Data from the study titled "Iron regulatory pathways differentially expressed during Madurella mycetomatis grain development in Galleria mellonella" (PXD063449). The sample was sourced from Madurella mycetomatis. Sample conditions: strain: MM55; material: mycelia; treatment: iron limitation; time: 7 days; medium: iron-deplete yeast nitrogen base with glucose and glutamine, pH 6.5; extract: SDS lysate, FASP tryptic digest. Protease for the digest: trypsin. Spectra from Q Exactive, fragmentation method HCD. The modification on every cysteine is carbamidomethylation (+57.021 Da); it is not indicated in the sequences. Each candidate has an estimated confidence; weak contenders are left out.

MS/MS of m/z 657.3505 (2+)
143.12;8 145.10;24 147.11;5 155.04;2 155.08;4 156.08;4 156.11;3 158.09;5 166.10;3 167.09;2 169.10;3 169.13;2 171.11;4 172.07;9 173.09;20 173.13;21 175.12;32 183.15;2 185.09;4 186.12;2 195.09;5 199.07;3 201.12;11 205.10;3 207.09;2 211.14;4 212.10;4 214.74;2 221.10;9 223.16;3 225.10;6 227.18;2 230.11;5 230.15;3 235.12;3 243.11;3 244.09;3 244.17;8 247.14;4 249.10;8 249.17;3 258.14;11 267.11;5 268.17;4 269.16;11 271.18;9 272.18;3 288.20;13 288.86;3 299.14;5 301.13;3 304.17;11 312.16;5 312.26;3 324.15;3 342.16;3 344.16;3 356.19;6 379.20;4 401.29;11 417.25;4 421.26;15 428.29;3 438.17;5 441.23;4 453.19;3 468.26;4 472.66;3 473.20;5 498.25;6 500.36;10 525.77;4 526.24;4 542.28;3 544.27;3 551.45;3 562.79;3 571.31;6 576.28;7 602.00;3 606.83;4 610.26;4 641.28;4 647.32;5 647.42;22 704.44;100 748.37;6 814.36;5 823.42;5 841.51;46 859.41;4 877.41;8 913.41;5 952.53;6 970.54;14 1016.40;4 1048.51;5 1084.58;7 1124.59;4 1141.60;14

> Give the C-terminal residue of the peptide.
R, that is, arginine.

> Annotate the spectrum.
y1 +R 175.12 | y2 +L 288.20 | y3 +I 401.29 | y4 +V 500.36 | y5 +F 647.42 | y6 +G 704.44 | y7 +H 841.51 | y7^2+ 421.26 | y8 +E 970.54 | y9 +N 1084.58 | y10 +G 1141.60 | y10^2+ 571.31 | y11^2+ +A 606.83 | b2 +TA 173.09 | b3 +G 230.11 | b4 +N 344.16 | b5 +E 473.20 | b6 +H 610.26 | b8 +GF 814.36 | b9 +V 913.41 | y1-17 158.09 | y2-17 271.18 | y8-18 952.53 | y10-17 1124.59 | y10-17^2+ 562.79 | b2-18 155.08 | b3-18 212.10 | a2 145.10 | int(HG-28) 167.09 | int(GN) 172.07 | int(HG) 195.09 | int(GF) 205.10 | int(IL) 227.18 | int(AGN) 243.11 | int(NE) 244.09 | int(FV) 247.14 | int(EH-18) 249.10 | int(EH) 267.11 | int(GFV) 304.17 | int(HGF) 342.16 | int(GFVI) 417.25 | int(GNEH) 438.17 | int(HGFV) 441.23

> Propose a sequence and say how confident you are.
- TAGNEHGFVILR	0.99

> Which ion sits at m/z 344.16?
You are looking at b4 at m/z 344.16, which corresponds to the first 4 residues (TAGN), charge 1+.

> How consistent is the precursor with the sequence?
The theoretical m/z is 657.3517, which gives an error of -1.8 ppm.

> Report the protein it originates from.
Phospho-2-dehydro-3-deoxyheptonate aldolase (MMYC01_209645, A0A175VQ54), residues 229 to 240.

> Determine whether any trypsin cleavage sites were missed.
There are none.